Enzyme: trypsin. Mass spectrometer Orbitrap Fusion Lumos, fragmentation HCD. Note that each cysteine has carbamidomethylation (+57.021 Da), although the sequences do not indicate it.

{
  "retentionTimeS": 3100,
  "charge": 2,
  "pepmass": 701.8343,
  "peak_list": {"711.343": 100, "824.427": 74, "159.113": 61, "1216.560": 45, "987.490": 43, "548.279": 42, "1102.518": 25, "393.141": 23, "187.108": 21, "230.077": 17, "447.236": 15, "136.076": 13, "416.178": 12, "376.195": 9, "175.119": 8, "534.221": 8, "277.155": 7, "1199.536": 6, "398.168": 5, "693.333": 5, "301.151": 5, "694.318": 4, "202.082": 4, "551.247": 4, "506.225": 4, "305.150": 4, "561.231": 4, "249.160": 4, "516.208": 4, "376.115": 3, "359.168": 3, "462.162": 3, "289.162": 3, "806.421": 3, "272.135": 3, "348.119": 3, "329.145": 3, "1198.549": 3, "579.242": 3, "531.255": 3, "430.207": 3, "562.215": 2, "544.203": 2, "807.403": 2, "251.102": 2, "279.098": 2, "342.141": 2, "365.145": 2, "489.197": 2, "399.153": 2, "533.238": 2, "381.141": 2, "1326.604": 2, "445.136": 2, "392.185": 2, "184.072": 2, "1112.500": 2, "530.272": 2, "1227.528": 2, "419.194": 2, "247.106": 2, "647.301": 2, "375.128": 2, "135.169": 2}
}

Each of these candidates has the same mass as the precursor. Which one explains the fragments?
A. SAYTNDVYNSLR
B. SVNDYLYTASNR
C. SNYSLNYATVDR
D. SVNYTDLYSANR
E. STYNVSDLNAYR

Answer: B (SVNDYLYTASNR). Tally of matched b and y ions: 1 for A, 14 for B, 3 for C, 7 for D and 2 for E.

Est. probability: 0.99
Matched peaks:
136.076	immonium Y
159.113	a2
175.119	y1
184.072	SN-H2O internal
187.108	b2
202.082	SN internal
230.077	ND internal
249.160	YL-CO internal
251.102	DY-CO internal
272.135	y2-NH3
277.155	YL internal
279.098	DY internal
289.162	y2
301.151	b3
329.145	VND internal
359.168	y3-NH3
376.195	y3
392.185	DYL internal
393.141	NDY internal
398.168	b4-H2O
399.153	b4-NH3
416.178	b4
430.207	y4-NH3
447.236	y4
506.225	NDYL internal
530.272	y5-H2O
531.255	y5-NH3
548.279	y5
551.247	a5
561.231	b5-H2O
562.215	b5-NH3
579.242	b5
694.318	y6-NH3
711.343	y6
806.421	y7-H2O
807.403	y7-NH3
824.427	y7
987.490	y8
1102.518	y9
1198.549	y10-H2O
1199.536	y10-NH3
1216.560	y10